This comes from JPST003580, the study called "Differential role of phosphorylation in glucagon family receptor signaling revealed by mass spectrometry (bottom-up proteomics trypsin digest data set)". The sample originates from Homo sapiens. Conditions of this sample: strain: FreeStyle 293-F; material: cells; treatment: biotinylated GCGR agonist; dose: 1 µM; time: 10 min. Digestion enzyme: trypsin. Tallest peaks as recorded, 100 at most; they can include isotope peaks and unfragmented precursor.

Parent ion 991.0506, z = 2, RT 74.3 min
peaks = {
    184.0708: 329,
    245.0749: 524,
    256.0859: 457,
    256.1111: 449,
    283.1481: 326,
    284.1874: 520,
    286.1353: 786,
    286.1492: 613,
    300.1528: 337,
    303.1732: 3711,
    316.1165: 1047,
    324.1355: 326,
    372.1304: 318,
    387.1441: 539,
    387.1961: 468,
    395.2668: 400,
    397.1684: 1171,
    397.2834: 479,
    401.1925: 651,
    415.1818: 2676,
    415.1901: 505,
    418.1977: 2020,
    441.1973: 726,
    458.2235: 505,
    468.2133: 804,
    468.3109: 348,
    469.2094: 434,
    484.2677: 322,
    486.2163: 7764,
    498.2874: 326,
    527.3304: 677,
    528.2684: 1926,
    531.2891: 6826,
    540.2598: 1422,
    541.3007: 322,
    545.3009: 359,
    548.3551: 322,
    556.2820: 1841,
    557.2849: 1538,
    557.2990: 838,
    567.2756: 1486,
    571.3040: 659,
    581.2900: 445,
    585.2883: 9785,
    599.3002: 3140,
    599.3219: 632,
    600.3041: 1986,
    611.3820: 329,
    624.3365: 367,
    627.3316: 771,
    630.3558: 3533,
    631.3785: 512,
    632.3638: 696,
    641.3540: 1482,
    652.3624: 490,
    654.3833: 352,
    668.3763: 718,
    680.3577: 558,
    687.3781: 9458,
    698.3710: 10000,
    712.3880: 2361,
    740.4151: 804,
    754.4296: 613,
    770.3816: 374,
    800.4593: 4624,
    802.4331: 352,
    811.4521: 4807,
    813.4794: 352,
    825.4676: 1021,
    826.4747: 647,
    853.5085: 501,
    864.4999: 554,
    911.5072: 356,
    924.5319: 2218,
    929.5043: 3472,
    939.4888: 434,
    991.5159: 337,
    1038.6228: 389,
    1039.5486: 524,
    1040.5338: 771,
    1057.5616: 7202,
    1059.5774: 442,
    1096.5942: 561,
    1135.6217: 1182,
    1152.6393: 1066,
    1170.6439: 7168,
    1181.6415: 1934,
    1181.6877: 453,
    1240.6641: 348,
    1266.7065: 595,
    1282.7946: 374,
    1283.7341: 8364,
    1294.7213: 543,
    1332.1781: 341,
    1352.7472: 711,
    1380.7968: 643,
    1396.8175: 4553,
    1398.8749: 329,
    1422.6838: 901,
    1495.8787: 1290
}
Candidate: AVDEAVILLQEIGVLDQR
Reliability: 99%
Modifications: none | Precursor mass error: -1.3 ppm | Bond coverage: 14 of 17 | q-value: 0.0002 | Protein: ATP-dependent RNA helicase DHX30 (DHX30, Q7L2E3)
Marked peaks: 245.0749 DE internal, 286.1353 b3, 286.1492 y2-NH3, 300.1528 EAV internal, 303.1732 y2, 397.1684 b4-H2O, 397.2834 AVIL internal, 415.1818 b4, 418.1977 y3, 458.2235 a5, 468.2133 b5-H2O, 486.2163 b5, 531.2891 y4, 567.2756 b6-H2O, 585.2883 b6, 630.3558 y5, 680.3577 b7-H2O, 687.3781 y6, 698.3710 b7, 800.4593 y7, 811.4521 b8, 924.5319 b9, 929.5043 y8, 1039.5486 y9-H2O, 1040.5338 y9-NH3, 1057.5616 y9, 1152.6393 y10-H2O, 1170.6439 y10, 1181.6415 b11, 1266.7065 y11-NH3, 1283.7341 y11, 1294.7213 b12, 1396.8175 y12, 1495.8787 y13